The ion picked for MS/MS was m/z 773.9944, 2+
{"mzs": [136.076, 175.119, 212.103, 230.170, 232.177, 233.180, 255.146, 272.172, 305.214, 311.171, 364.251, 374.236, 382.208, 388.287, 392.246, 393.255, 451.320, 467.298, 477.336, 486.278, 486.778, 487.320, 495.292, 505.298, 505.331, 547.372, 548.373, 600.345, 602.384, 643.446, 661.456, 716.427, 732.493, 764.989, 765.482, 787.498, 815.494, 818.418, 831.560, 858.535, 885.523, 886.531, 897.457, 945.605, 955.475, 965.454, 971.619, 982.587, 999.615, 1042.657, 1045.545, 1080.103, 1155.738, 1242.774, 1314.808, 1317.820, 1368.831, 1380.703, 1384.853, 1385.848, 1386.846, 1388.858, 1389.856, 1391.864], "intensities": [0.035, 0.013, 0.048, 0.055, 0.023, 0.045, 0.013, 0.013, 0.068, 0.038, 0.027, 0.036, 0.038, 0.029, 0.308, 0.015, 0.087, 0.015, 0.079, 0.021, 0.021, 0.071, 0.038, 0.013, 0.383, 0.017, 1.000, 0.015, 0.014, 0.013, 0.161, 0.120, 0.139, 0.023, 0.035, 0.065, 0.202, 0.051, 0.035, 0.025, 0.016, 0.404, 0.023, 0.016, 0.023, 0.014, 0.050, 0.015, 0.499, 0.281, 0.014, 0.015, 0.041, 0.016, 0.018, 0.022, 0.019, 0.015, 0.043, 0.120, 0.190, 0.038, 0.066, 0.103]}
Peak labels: 212.103 = int(PN), 305.214 = whole tag, 311.171 = int(PNV), 364.251 = a1, 382.208 = int(PNVA), 392.246 = b1, 451.320 = y1, 477.336 = a2, 487.320 = b2-18, 495.292 = int(PNVAL), 505.331 = b2, 548.373 = y2, 602.384 = b3, 643.446 = y3-18, 661.456 = y3, 716.427 = b4, 732.493 = y4, 764.989 = precursor-18^2, 765.482 = precursor-17^2, 787.498 = a5, 815.494 = b5, 831.560 = y5, 858.535 = a6, 886.531 = b6, 945.605 = y6, 971.619 = a7, 982.587 = b7-17, 999.615 = b7, 1042.657 = y7, 1155.738 = y8
Peptide call: [TMTpro]-SLPNVALPK[TMTpro], very strong
PTMs: a TMTpro tag on the N-terminus and a TMTpro tag on K9; Calculated monoisotopic mass: 1545.9740 Da; Precursor mass error: +0.2 ppm; Share of listed intensity explained: 78%; Backbone bonds with an ion: 8 of 8; Source protein: Calcium-dependent secretion activator 2 (Cadps2, Q8BYR5); Protein's organism: Mus musculus; Precursor neutral mass: 1545.974 Da; Order not shown by the fragments: none

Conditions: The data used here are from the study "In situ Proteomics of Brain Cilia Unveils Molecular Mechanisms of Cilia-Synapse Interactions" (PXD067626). This sample is of Mus musculus origin. Experimental condition: extract: streptavidin-enriched biotinylated proteins; fraction: fraction 10. Peptides were generated by digestion with trypsin. How were the ions fragmented? By HCD.